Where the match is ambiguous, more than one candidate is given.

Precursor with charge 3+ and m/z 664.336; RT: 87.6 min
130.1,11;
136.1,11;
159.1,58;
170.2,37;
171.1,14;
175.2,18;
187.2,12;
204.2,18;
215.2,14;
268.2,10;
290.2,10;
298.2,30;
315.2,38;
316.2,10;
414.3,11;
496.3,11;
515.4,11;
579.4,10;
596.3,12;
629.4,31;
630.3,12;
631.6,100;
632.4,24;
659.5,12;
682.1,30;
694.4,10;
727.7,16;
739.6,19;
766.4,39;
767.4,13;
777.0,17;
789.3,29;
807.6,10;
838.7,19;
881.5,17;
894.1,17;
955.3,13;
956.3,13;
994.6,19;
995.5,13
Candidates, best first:
- WQVVDTPGILDHPLEDR isolated at M+1 [0.75]
Precursor neutral mass: 1989.986 Da (M+1 peak)
Fragment assignments: 159.1 is Imm-W | 175.2 is y1 | 290.2 is y2 | 298.2 is b2-NH3 | 315.2 is b2 | 414.3 is b3 | 496.3 is b4-NH3 | 515.4 is y4-NH3 | 629.4 is y5 | 630.3 is y5 isotope | 631.6 is y11^2 | 682.1 is y12^2 | 739.6 is y13^2 | 766.4 is y6 | 767.4 is y6 isotope | 789.3 is y14^2 | 838.7 is y15^2 | 881.5 is y7 | 994.6 is y8 | 995.5 is y8 isotope

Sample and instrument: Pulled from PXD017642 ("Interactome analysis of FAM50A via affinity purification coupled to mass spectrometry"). Organism(s): Homo sapiens. Sample details: strain: HEK-293T/17; material: cells, whole-cell extract; extract: streptavidin affinity purification, on-bead tryptic digest. For digestion, trypsin was used. Setup: Orbitrap Fusion, HCD. Fragment tolerance: 0.5 m/z.